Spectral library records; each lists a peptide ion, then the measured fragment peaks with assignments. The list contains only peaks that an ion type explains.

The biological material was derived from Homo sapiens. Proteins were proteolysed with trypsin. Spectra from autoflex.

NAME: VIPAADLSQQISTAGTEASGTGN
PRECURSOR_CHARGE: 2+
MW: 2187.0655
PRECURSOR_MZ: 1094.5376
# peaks
1395.7507,133 b14+
1165.5431,102 y13+
1138.6373,618 b11+ 2nd isotope
1137.6349,471 b11+ isotope
1136.6328,441 b11+
1086.0321,398 precursor-NH3++
1085.5309,214 precursor-H2O++
1052.4512,999 y12+
1035.4247,131 y12-NH3+
1034.4475,115 y12-H2O+
1023.5464,336 b10+
965.4217,235 y11+
877.4725,281 b9-H2O+
864.3661,951 y10+
793.3287,644 y9+
767.4257,349 b8+
680.3957,326 b7+
635.2614,295 y7+
567.3119,326 b6+
506.2194,600 y6+
468.2428,115 int. PAADL
435.1801,408 y5+
417.1678,200 y5-H2O+
246.1074,157 int. SGT
How sure: 99%

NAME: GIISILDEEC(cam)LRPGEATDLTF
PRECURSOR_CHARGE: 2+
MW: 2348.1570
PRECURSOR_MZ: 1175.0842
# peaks
1399.7284,321 b12+
1166.5823,115 precursor-NH3++
1130.5457,72 b10+
1106.5458,335 y10+
1092.5420,224 b20++
1083.5370,101 b20-H2O++
1042.0117,62 b19++
1033.4818,64 y18++
985.9722,120 b18++ isotope
985.4781,68 b18++
976.4888,65 b18-H2O++
970.5001,139 b9+
950.4462,999 y9+
932.4402,55 y9-H2O+
927.9653,42 b17++
841.4681,127 b8+
712.4183,174 b7+
667.3192,69 y6+
597.3994,108 b6+
596.2900,114 y5+
571.2345,105 int. PGEATD
495.2510,65 y4+
484.3120,88 b5+
466.3008,292 b5-H2O+
380.2203,43 y3+
371.2255,73 b4+
343.2328,41 a4+
How sure: 99%